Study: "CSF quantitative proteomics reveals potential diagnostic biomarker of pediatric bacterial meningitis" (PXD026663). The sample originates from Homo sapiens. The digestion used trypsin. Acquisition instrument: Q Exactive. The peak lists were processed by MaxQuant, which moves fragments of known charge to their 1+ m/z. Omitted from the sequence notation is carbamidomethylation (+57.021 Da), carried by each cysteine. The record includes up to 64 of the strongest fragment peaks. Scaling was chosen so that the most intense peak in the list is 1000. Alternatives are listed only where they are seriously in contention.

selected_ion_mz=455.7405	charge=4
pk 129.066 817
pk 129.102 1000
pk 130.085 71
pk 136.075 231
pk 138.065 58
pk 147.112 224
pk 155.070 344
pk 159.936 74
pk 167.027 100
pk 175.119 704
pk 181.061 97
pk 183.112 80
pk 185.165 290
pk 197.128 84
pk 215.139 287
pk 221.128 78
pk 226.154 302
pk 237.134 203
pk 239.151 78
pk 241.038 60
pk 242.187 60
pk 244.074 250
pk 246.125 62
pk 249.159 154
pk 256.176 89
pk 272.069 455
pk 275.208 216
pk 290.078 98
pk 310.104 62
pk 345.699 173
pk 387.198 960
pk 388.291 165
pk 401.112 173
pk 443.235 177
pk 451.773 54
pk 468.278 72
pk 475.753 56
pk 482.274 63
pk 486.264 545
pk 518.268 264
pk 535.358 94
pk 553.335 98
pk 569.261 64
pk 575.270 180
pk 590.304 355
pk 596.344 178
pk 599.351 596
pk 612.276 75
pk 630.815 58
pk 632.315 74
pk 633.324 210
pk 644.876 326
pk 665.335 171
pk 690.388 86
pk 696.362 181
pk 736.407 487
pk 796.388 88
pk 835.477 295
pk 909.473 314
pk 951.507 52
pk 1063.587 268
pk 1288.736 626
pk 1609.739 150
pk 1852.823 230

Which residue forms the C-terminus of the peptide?
It is arginine (R).

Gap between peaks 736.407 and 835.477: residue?
The gap is 99.070, which matches valine (V), residue mass 99.068.

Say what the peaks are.
175.119: y1, 272.069: b2-H2O, 290.078: b2, 387.198: y3, 401.112: b3-H2O, 468.278: internal-ELPK, 475.753: y8++, 486.264: y4, 553.335: internal-PKIDV, 596.344: y10++, 599.351: y5, 644.876: y11++, 690.388: internal-PKIDVH, 736.407: y6, 835.477: y7, 1063.587: y9, 1288.736: y11

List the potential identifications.
ECELPKIDVHLVPDR
Match probability: 0.99